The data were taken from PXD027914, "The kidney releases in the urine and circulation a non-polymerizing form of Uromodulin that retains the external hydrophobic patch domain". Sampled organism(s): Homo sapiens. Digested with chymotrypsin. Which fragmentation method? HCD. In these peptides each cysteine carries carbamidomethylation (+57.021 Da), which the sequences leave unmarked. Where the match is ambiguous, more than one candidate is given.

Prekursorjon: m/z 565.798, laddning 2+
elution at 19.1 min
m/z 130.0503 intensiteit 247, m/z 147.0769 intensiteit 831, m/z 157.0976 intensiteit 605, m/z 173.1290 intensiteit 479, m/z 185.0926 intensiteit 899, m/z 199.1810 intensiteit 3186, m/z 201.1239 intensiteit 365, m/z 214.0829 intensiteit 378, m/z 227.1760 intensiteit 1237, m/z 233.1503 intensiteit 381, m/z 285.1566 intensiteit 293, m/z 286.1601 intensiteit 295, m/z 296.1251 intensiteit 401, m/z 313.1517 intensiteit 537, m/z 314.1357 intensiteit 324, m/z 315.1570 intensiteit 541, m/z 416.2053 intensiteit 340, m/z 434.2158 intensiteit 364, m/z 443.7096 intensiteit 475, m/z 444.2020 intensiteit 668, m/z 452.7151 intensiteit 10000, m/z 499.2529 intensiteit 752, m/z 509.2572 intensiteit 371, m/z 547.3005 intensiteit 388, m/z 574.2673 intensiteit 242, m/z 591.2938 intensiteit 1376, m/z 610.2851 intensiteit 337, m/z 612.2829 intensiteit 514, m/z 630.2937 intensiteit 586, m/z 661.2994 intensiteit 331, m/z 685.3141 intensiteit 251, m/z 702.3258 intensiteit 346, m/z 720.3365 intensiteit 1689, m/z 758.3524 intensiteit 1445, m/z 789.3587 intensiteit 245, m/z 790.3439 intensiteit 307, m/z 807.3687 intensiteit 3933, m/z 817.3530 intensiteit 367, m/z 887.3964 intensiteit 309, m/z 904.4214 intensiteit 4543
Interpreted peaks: 452.7151 (y8++), 904.4214 (y8), 807.3687 (y7), 199.1810 (a2), 720.3365 (y6), 591.2938 (y5), 227.1760 (b2), 185.0926 (internal-PS), 147.0769 (y1), 499.2529 (internal-PSEGK), 444.2020 (y8-NH3++), 157.0976 (internal-PS-CO), 630.2937 (internal-PSEGKM), 443.7096 (y8-H2O++), 296.1251 (internal-PSE-H2O), 509.2572 (y9++), 702.3258 (y6-H2O), 314.1357 (internal-PSE), 887.3964 (y8-NH3), 790.3439 (y7-NH3), 130.0503 (y1-NH3), 789.3587 (y7-H2O), 574.2673 (y5-NH3)
Call: ILPSEGKMQQ - 99%
Modified residues: none
Molecular formula: C48H83N13O16S
Explained intensity: 82%
Bonds covered: 6 of 9
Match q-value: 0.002
Source protein: Plasma serine protease inhibitor (SERPINA5, P05154)
Taxon: Homo sapiens
Measured neutral mass: 1129.581 Da
Order not shown by the fragments: G6-Q9